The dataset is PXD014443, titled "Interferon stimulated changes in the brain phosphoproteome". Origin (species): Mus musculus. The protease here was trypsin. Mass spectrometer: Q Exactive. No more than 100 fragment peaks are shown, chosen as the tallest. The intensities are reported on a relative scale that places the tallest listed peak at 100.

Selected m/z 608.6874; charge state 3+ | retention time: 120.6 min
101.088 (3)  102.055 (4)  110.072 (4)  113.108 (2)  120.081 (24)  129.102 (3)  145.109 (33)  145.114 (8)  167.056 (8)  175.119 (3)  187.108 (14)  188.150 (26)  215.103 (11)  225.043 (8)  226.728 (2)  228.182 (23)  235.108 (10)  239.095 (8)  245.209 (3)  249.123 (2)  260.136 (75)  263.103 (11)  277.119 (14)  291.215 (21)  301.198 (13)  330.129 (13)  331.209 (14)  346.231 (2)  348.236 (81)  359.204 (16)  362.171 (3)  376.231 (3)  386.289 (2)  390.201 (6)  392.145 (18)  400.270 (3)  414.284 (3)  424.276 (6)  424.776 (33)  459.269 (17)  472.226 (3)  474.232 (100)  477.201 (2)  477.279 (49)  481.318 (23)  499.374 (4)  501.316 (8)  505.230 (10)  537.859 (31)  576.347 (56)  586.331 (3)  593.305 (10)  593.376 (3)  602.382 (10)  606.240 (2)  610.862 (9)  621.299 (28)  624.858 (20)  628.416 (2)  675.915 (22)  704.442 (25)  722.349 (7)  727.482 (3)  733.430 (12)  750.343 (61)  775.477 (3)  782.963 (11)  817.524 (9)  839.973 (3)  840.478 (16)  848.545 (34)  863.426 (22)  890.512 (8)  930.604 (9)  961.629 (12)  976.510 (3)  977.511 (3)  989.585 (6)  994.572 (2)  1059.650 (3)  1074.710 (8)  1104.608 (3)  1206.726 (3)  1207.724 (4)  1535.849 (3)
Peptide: (+144.10)-DVDFELIK(+144.10)VEGK(+144.10)
P(correct): 99%
PTMs: an iTRAQ 4-plex tag on the N-terminus, an iTRAQ 4-plex tag on K8 and an iTRAQ 4-plex tag on K12
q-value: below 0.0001
Precursor neutral mass: 1823.040 Da
Peaks accounted for: 291.215 = y1; 348.236 = y2; 477.279 = y3; 576.347 = y4; 848.545 = y5; 424.776 = y5^2; 961.629 = y6; 481.318 = y6^2; 1074.710 = y7; 537.859 = y7^2; 602.382 = y8^2; 675.915 = y9^2; 733.430 = y10^2; 782.963 = y11^2; 260.136 = b1; 359.204 = b2; 474.232 = b3; 621.299 = b4; 750.343 = b5; 863.426 = b6; 976.510 = b7; 624.858 = b8^2; 459.269 = y3-H2O; 593.376 = y8-H2O^2; 331.209 = a2; 593.305 = a4; 722.349 = a5; 187.108 = int(VD-CO); 215.103 = int(VD); 235.108 = int(DF-CO); 249.123 = int(FE-CO); 263.103 = int(DF); 277.119 = int(FE); 362.171 = int(VDF); 386.289 = int(IK(+144.10)); 390.201 = int(FEL); 392.145 = int(DFE); 499.374 = int(LIK(+144.10)); 501.316 = int(K(+144.10)VE); 505.230 = int(DFEL); 628.416 = int(ELIK(+144.10)); 102.055 = immonium E; 120.081 = immonium F; 145.109 = cleaved tag; 977.511 = b7+i